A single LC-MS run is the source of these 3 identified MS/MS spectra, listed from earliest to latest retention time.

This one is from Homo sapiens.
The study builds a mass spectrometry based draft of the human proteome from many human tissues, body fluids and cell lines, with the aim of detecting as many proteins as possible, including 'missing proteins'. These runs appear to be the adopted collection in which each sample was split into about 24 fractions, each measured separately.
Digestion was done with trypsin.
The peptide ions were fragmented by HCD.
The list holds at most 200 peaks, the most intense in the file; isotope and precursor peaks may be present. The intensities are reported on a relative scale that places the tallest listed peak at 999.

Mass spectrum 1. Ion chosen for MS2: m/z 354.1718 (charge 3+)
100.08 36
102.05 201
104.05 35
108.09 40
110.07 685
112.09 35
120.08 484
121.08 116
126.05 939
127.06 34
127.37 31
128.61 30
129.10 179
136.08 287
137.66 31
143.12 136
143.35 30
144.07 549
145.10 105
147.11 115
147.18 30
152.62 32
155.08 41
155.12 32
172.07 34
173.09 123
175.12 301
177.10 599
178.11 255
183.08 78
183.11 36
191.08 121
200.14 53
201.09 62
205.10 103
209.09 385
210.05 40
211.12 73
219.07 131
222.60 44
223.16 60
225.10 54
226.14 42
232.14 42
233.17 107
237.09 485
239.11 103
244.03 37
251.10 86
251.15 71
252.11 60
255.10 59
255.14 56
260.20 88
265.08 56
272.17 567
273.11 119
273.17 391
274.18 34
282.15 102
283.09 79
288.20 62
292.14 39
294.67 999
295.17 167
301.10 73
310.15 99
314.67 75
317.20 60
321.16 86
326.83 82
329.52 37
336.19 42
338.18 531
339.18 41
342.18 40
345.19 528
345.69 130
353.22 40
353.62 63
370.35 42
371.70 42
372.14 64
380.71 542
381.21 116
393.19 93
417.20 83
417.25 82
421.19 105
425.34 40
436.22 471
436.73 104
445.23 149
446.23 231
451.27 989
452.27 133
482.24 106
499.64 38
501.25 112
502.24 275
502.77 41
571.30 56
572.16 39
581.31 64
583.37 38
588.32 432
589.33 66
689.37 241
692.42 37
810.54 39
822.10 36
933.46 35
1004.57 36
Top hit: [Acetyl]-EEATHIYR [99%]
Fragment assignments: 175.12 [y1]; 338.18 [y2]; 451.27 [y3]; 226.14 [y3²⁺]; 588.32 [y4]; 294.67 [y4²⁺]; 689.37 [y5]; 345.19 [y5²⁺]; 380.71 [y6²⁺]; 445.23 [y7²⁺]; 301.10 [b2]; 372.14 [b3]; 321.16 [y2-NH3]; 571.30 [y4-NH3]; 336.19 [y5-H2O²⁺]; 371.70 [y6-H2O²⁺]; 436.22 [y7-H2O²⁺]; 283.09 [b2-H2O]; 144.07 [a1]; 273.11 [a2]; 145.10 [int AT-CO]; 155.08 [int AT-H2O]; 173.09 [int AT]; 183.08 [int EA-H2O]; 201.09 [int EA]; 211.12 [int TH-CO]; 239.11 [int TH]; 292.14 [int ATH-H2O]; 310.15 [int ATH]; 102.05 [E immonium]; 110.07 [H immonium]; 112.09 [R-NH3 immonium]; 136.08 [Y immonium]; 295.17 [y4²⁺ 13C]; 339.18 [y2 13C]; 345.69 [y5²⁺ 13C]; 381.21 [y6²⁺ 13C]; 436.73 [y7-H2O²⁺ 13C]; 452.27 [y3 13C]; 589.33 [y4 13C]

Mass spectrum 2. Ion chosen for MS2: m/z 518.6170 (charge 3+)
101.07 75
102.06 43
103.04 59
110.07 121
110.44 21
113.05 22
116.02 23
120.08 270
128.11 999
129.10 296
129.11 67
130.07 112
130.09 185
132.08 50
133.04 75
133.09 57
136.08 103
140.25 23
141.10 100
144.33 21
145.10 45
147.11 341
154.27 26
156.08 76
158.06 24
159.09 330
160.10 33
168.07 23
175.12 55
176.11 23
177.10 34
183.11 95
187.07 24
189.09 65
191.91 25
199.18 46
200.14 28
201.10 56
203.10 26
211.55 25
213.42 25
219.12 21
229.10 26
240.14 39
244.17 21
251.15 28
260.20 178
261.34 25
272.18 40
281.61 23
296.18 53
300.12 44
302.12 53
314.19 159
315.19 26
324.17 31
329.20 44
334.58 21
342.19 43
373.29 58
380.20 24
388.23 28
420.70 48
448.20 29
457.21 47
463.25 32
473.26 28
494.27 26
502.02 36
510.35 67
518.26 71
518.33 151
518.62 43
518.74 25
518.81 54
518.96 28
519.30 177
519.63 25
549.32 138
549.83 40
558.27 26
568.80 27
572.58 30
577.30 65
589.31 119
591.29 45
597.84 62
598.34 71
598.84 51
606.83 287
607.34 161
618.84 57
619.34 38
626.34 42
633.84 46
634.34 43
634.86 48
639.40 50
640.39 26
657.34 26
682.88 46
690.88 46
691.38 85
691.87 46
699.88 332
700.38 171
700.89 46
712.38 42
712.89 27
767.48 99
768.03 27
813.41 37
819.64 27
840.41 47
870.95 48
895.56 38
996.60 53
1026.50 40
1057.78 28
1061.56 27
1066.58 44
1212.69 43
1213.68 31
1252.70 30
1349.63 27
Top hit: [Acetyl]-IWDTTQKEHLLK [99%]
Fragment assignments: 147.11 [y1]; 260.20 [y2]; 373.29 [y3]; 510.35 [y4]; 639.40 [y5]; 767.48 [y6]; 895.56 [y7]; 996.60 [y8]; 549.32 [y9²⁺]; 606.83 [y10²⁺]; 699.88 [y11²⁺]; 342.19 [b2]; 457.21 [b3]; 591.29 [b9²⁺]; 129.10 [y1-H2O]; 130.09 [y1-NH3]; 597.84 [y10-H2O²⁺]; 691.38 [y11-NH3²⁺]; 324.17 [b2-H2O]; 1026.50 [b8-H2O]; 128.11 [a1]; 314.19 [a2]; 518.62 [precursor³⁺]; 203.10 [int TT]; 251.15 [int HL]; 302.12 [int WD]; 101.07 [Q immonium]; 102.06 [E immonium]; 110.07 [H immonium]; 159.09 [W immonium]; 129.11 [a1 13C]; 160.10 [W immonium 13C]; 315.19 [a2 13C]; 518.96 [precursor³⁺ 13C]; 549.83 [y9²⁺ 13C]; 607.34 [y10²⁺ 13C]; 691.87 [y11-NH3²⁺ 13C]; 700.38 [y11²⁺ 13C]

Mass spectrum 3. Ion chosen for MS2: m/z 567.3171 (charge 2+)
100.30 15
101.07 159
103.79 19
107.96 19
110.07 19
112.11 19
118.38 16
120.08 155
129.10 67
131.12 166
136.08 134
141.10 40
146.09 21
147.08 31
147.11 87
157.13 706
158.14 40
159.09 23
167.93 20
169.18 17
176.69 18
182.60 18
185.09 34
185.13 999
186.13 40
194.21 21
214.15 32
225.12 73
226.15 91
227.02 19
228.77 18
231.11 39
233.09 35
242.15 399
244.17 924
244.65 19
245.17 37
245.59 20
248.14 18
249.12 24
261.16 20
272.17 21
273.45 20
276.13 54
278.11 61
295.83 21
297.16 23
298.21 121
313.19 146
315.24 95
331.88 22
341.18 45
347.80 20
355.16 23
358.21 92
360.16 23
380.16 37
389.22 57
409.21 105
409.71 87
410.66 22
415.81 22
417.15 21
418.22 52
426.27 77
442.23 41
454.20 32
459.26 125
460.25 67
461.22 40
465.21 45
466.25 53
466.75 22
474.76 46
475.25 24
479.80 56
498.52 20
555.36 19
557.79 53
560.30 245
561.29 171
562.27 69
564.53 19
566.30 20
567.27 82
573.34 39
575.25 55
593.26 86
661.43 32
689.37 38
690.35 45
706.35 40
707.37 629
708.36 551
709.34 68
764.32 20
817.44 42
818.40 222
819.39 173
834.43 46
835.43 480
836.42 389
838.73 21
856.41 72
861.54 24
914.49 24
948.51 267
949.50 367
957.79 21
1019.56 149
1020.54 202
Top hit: LALQFTTNPK at M+1 [90%]
Fragment assignments: 147.11 [y1]; 244.17 [y2]; 358.21 [y3]; 459.26 [y4]; 560.30 [y5]; 707.37 [y6]; 835.43 [y7]; 418.22 [y7²⁺]; 948.51 [y8]; 474.76 [y8²⁺]; 1019.56 [y9]; 185.13 [b2]; 298.21 [b3]; 426.27 [b4]; 573.34 [b5]; 129.10 [y1-H2O]; 226.15 [y2-H2O]; 341.18 [y3-NH3]; 442.23 [y4-NH3]; 689.37 [y6-H2O]; 690.35 [y6-NH3]; 818.40 [y7-NH3]; 409.21 [y7-H2O²⁺]; 466.25 [y8-NH3²⁺]; 157.13 [a2]; 214.15 [int LQ-CO]; 231.11 [int FT-H2O]; 242.15 [int LQ]; 248.14 [int QF-CO]; 249.12 [int FT]; 276.13 [int QF]; 313.19 [int ALQ]; 389.22 [int LQF]; 460.25 [int ALQF]; 101.07 [Q immonium]; 120.08 [F immonium]; 158.14 [a2 13C]; 186.13 [b2 13C]; 245.17 [y2 13C]; 409.71 [y7-H2O²⁺ 13C]